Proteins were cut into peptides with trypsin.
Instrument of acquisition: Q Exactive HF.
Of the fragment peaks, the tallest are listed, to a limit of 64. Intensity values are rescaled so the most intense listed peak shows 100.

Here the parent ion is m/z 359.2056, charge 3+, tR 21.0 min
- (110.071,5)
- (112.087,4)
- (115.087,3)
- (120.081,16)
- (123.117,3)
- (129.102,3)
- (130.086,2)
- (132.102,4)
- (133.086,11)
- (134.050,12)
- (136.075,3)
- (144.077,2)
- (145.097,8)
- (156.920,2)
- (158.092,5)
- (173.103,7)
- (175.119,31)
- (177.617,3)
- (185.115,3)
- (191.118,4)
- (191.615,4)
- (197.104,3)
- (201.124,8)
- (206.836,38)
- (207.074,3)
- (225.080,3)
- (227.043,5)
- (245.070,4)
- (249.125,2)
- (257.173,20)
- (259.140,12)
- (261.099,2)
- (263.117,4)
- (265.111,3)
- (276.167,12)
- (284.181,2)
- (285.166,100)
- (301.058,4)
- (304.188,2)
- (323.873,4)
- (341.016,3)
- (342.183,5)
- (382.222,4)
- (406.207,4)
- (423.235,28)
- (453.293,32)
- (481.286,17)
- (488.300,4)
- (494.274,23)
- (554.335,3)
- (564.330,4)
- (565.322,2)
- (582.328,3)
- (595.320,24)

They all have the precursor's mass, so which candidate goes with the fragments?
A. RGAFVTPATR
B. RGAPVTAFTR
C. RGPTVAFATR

Answer: B

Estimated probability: 99%
Peaks accounted for: immonium R-17 = 112.09 | immonium F = 120.08 | y1-17 = 158.09 | y1 = 175.12 | b4^2+ = 191.62 | b2-17 = 197.10 | internal VT = 201.12 | internal FT = 249.13 | a3 = 257.17 | y2-17 = 259.14 | y2 = 276.17 | b3 = 285.17 | b4 = 382.22 | y3-17 = 406.21 | y3 = 423.24 | a5 = 453.29 | b5 = 481.29 | y4 = 494.27 | b6-18 = 564.33 | b6 = 582.33 | y5 = 595.32